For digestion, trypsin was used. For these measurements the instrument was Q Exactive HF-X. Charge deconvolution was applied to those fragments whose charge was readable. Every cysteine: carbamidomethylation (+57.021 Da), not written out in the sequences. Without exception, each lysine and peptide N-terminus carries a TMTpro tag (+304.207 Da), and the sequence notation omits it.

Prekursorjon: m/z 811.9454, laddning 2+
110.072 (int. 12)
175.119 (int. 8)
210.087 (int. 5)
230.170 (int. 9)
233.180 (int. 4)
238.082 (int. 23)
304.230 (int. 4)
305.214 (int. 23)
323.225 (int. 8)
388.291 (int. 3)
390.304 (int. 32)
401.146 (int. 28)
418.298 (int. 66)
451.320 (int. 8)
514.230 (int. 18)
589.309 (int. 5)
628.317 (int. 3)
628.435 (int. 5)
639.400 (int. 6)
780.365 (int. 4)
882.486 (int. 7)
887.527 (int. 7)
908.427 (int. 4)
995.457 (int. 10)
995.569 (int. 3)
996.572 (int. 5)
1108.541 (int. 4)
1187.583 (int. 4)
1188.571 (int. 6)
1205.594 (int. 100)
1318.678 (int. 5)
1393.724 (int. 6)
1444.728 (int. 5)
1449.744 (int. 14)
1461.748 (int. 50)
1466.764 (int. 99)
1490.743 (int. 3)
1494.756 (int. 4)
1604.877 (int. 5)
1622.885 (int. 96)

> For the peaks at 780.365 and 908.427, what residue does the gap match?
The separation is 128.062, consistent with glutamine (Q) at residue mass 128.059.

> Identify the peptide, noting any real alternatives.
LPLSQASLSCSR (prob. 99%)

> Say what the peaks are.
175.12: y1 | 305.21: whole tag | 390.30: a1 | 418.30: b1 | 628.44: b3 | 780.37: y7 | 908.43: y8 | 995.46: y9 | 1108.54: y10 | 1187.58: y11-H2O | 1188.57: y11-NH3 | 1205.59: y11 | 1622.89: p

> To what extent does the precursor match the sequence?
Using the theoretical m/z of 811.9464, one obtains an error of -1.2 ppm.

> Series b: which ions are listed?
b1 and b3.

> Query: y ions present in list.
y1, y7, y8, y9, y10 and y11.